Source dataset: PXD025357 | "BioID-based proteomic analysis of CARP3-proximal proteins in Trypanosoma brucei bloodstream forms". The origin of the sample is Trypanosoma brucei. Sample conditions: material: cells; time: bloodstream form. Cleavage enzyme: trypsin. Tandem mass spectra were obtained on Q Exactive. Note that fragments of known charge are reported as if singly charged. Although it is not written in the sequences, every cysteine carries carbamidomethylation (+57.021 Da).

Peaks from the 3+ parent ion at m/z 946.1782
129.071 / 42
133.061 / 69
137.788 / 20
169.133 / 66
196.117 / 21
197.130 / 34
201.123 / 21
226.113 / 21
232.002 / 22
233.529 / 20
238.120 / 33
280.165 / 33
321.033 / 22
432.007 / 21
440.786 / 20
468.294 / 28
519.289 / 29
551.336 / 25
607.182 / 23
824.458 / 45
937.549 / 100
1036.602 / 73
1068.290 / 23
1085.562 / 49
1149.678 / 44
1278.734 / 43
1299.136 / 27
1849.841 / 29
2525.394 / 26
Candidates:
- GTPVTVISTGM[Oxidation]GVDNIEIVLNEIHALK, probability 60%
Precursor neutral mass: 2835.513 Da
Fragment assignments: y4 at 468.294 | y7 at 824.458 | y8 at 937.549 | y9 at 1036.602 | y10 at 1149.678 | y11 at 1278.734 | b3-H2O at 238.120